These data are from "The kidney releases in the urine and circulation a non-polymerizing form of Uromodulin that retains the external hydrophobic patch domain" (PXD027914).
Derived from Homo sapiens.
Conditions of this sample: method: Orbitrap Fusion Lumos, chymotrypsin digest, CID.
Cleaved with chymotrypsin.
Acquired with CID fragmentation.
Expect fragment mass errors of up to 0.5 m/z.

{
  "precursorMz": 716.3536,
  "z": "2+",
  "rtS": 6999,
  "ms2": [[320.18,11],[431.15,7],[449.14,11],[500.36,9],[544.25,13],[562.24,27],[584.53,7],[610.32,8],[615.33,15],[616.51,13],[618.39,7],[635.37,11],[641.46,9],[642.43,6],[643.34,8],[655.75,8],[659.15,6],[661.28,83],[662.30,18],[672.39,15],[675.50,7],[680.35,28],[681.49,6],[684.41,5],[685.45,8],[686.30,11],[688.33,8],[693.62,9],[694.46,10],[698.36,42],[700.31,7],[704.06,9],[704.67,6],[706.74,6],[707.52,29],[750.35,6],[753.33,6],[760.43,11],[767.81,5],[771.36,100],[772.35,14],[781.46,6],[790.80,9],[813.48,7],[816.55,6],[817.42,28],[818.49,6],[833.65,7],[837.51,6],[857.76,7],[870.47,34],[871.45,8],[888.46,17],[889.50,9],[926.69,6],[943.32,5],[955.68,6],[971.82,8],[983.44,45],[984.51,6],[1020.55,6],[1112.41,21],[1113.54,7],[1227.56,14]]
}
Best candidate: VAACQAAGVVIEDW [near certain]
Molecular formula: C63H98N16O20S
Share of listed intensity explained: 59%
Measured neutral mass: 1430.693 Da
Assigned peaks: 771.36 -> b9; 661.28 -> y5; 983.44 -> b11; 870.47 -> b10; 707.52 -> precursor-H2O^2+; 817.42 -> y7; 562.24 -> y4; 662.30 -> y5 13C; 888.46 -> y8; 672.39 -> b8; 615.33 -> b7; 1227.56 -> b13; 772.35 -> b9 13C; 544.25 -> b6; 320.18 -> y2; 760.43 -> y6; 449.14 -> y3; 889.50 -> y8 13C; 643.34 -> y5-H2O; 871.45 -> b10 13C; 431.15 -> y3-H2O; 818.49 -> y7 13C; 984.51 -> b11 13C; 753.33 -> b9-H2O